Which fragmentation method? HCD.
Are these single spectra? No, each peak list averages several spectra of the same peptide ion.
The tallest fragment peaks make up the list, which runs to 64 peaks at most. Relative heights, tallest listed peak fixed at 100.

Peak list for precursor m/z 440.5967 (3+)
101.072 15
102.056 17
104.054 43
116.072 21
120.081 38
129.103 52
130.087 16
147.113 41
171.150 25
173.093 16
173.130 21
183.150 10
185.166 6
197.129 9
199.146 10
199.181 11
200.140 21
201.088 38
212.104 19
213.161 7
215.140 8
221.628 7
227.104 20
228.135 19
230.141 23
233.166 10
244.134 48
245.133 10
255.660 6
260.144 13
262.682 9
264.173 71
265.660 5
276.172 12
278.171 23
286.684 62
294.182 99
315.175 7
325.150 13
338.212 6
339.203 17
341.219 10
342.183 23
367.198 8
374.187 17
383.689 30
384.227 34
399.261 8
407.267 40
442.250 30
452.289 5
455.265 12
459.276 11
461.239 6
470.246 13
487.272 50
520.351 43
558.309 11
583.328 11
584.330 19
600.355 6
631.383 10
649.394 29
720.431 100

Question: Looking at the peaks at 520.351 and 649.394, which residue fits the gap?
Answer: The match is glutamate (E): gap 129.043, residue mass 129.043.

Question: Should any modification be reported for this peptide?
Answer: Nope.

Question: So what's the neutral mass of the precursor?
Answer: 1318.768 Da, which is the difference m/z − 1.00728 multiplied by 3.

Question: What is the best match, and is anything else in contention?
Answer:
- MKNLIAELLFK, probability 99%

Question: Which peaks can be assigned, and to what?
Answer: 102.06 (imm(E)) | 104.05 (imm(M)) | 120.08 (imm(F)) | 129.10 (y1-H2O) | 130.09 (y1-NH3) | 147.11 (y1) | 173.09 (internal-AE-CO) | 200.14 (internal-NL-CO) | 201.09 (internal-AE) | 228.14 (internal-NL) | 260.14 (b2) | 276.17 (y2-H2O) | 294.18 (y2) | 341.22 (internal-NLI) | 374.19 (b3) | 407.27 (y3) | 459.28 (a4) | 470.25 (b4-NH3) | 487.27 (b4) | 520.35 (y4) | 583.33 (b5-NH3) | 600.36 (b5) | 631.38 (y5-H2O) | 649.39 (y5) | 720.43 (y6)

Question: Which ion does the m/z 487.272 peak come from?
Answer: The annotation at m/z 487.272 is b4, which stands for the first 4 residues (MKNL), charge 1+.

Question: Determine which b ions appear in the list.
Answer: b2, b3, b4 and b5.

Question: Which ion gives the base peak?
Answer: m/z 720.431 is labelled y6, which refers to the last 6 residues (AELLFK), charge 1+.

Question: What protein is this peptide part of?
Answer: Anti-adapter protein IraP (iraP, P0AAN9), residues 1 to 11.